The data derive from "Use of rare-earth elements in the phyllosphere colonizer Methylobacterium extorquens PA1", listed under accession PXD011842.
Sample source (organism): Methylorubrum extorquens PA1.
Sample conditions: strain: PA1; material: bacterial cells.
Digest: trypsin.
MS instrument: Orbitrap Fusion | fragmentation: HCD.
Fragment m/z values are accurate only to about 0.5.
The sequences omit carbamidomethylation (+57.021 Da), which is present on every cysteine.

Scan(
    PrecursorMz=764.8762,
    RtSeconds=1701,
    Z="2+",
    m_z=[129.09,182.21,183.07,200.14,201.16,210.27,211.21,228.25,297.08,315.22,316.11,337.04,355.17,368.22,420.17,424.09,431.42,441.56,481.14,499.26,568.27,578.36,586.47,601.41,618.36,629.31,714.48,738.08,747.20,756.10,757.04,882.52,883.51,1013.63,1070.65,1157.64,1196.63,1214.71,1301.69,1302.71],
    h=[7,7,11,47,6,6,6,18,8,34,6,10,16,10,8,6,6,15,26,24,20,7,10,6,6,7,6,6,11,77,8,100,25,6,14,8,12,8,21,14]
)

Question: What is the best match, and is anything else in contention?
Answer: QVSGSGMPAGAAAEPAK, probability 0.99

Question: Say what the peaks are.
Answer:
* 129.09 = y1-H2O
* 200.14 = a2
* 210.27 = b2-H2O
* 228.25 = b2
* 315.22 = b3 or y3
* 355.17 = b4-NH3
* 431.42 = a5
* 499.26 = b6-NH3
* 586.47 = y6
* 629.31 = b7-H2O
* 714.48 = y8
* 756.10 = precursor-H2O++
* 882.52 = y10
* 883.51 = y10 isotope
* 1013.63 = y11
* 1070.65 = y12
* 1157.64 = y13
* 1196.63 = b14-H2O or y14-H2O
* 1214.71 = y14
* 1301.69 = y15
* 1302.71 = y15 isotope

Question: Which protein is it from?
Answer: Cytochrome b (BK022_01660, A0A1S1P505), residues 412 to 428; it is shared, with other genes numbering 1.

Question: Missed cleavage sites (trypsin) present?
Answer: None were missed.

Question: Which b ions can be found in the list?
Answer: b2.

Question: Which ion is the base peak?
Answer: You are looking at y10 at m/z 882.52, which corresponds to the last 10 residues (PAGAAAEPAK), charge 1+.